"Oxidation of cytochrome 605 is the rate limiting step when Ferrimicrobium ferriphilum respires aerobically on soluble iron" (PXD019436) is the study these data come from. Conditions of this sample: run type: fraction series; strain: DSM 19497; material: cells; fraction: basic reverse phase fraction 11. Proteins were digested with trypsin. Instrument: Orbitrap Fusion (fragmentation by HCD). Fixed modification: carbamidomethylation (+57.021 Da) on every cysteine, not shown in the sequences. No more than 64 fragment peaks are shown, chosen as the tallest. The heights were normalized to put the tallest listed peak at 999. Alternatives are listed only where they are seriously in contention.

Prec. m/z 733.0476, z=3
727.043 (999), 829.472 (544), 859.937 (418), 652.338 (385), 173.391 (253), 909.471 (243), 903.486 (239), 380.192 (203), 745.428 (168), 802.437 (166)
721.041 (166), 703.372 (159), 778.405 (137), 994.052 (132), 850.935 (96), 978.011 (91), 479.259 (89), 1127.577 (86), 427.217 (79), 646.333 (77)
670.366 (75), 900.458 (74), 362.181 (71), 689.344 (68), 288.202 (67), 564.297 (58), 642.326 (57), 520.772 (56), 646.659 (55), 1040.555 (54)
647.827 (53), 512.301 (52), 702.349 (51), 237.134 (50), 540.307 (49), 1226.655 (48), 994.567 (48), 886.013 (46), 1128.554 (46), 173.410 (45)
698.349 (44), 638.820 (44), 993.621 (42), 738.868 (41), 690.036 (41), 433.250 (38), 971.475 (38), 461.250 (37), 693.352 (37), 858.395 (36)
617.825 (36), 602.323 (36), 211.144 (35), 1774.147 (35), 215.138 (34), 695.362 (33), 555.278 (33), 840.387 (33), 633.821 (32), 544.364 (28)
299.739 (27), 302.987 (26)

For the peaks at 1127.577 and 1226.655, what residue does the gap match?
The distance between the peaks is 99.078, which fits the residue mass of valine (V), 99.068.

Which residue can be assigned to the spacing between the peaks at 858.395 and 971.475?
Taking the difference yields 113.080, in agreement with leucine or isoleucine (L/I), residue mass 113.084.

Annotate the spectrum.
215.138 a2, 237.134 int. HV, 288.202 y2, 362.181 b3-H2O, 380.192 b3, 461.250 b4-H2O, 479.259 b4, 520.772 y9++, 555.278 y10-H2O++, 564.297 y10++, 602.323 y5, 638.820 b11-H2O++, 642.326 b5, 647.827 b11++, 652.338 y17+++, 670.366 y12++, 689.344 b12-H2O++, 698.349 b12++, 703.372 y6, 727.043 prec-H2O+++, 738.868 b13-H2O++, 778.405 y14++, 802.437 y7, 840.387 b7-H2O, 850.935 y15-H2O++, 858.395 b7, 859.937 y15++, 900.458 y16-H2O++, 903.486 y8, 909.471 y16++, 971.475 b8, 978.011 y17++, 1040.555 y9, 1127.577 y10, 1226.655 y11

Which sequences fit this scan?
ELHVYSEIVSHTVTANELR, probability 0.99